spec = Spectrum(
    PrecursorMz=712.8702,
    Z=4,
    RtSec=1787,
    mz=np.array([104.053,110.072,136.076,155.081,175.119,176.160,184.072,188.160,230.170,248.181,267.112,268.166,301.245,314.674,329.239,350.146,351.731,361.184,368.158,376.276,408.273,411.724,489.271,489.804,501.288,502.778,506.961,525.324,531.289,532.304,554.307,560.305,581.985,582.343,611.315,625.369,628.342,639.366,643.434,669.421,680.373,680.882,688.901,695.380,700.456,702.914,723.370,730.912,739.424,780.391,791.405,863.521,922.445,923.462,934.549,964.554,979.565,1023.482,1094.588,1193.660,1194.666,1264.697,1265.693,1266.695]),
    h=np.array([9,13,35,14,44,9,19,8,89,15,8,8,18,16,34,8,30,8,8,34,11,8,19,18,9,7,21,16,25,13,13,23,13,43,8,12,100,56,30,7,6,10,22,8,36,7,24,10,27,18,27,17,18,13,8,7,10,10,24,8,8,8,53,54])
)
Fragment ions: y1 +R = 175.119; y3 +AD = 361.184; y5 +GI = 531.289; y6 +P = 628.342; y6^2+ = 314.674; y7 +Y = 791.405; y8 +M = 922.445; b2^2+ +[TMT6plex]-K[TMT6plex]D = 351.731; b3^2+ +L = 408.273; b4^2+ +Y = 489.804; b5^2+ +A = 525.324; b6^2+ +N = 582.343; b7^2+ +N = 639.366; b8^2+ +V = 688.901; y6-NH3 = 611.315; internal PGI = 268.166; imm. M = 104.053; imm. Y = 136.076; whole tag = 230.170
Interpretation: [TMT6plex]-K[TMT6plex]DLYANNVM[Oxidation]SGGTTMYPGIADR
Match confidence: 90%
Mods: a TMT 6/10/11-plex tag on the N-terminus, a TMT 6/10/11-plex tag on K1 and oxidation on M9
Elemental formula: C117[13C]8H200N30[15N]2O39S2
Calculated monoisotopic mass: 2847.4301 Da
Precursor mass error: +7.6 ppm
Share of listed intensity explained: 44%
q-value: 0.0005
Protein's organism: Homo sapiens
Observed mass: 2847.452 Da
Stretches of unproven order: K1-D2, M9-T14, G18-I19, A20-D21
Probable second peptide in the scan: [TMT6plex]-VC[Carbamidomethyl]AYGPGLK[TMT6plex] [z=2] - y1 = 376.276; b2 = 489.271; b3 = 560.305; y4 = 643.434; y5 = 700.456; b4 = 723.370; b5 = 780.391; y6 = 863.521; y8 = 1094.588

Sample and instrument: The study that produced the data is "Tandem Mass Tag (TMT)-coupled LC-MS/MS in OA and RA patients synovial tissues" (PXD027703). Organism: Homo sapiens. Enzymatic digestion was performed using trypsin. Instrument = Q Exactive; fragmentation = HCD.